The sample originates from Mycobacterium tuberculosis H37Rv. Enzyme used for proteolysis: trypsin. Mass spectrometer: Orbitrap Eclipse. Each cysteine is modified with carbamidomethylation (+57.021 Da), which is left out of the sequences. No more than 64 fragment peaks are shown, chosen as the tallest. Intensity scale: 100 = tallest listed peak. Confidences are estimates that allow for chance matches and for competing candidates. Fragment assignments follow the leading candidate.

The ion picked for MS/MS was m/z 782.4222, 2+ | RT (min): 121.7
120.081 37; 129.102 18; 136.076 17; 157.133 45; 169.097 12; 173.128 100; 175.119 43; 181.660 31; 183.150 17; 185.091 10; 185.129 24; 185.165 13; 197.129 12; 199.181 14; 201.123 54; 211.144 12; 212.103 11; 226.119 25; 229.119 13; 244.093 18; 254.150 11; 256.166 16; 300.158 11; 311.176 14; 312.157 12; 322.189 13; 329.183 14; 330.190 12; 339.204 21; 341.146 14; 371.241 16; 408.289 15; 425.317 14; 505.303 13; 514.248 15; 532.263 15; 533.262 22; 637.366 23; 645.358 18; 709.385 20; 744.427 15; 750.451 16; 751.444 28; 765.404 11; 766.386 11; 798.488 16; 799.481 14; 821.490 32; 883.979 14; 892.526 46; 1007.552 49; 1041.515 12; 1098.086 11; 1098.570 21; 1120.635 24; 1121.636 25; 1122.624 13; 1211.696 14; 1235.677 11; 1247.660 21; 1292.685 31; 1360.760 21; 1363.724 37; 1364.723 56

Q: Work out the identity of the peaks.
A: 175.119 = y1 +R | 322.189 = y2 +F | 637.366 = y5 +TTI | 750.451 = y6 +L | 821.490 = y7 +A | 892.526 = y8 +A | 1007.552 = y9 +D | 1120.635 = y10 +L | 1292.685 = y12 +GD | 1363.724 = y13 +A | 201.123 = b2 +TV | 329.183 = b4 +AG | 254.150 = b3-H2O | 173.128 = a2 | 157.133 = int. AL-CO | 185.129 = int. AL | 229.119 = int. DL | 244.093 = int. AGD | 256.166 = int. AAL | 300.158 = int. LDA | 120.081 = imm(F) | 1121.636 = y10 isotope | 1364.723 = y13 isotope

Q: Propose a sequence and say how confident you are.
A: TVAGDLDAALTTIFR (99%)

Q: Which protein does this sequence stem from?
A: tRNA pseudouridine synthase A (truA, P9WHP9), residues 46 to 60.

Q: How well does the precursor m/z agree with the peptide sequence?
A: The deviation from the calculated m/z of 782.4225 is -0.4 ppm.

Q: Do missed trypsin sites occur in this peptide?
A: No.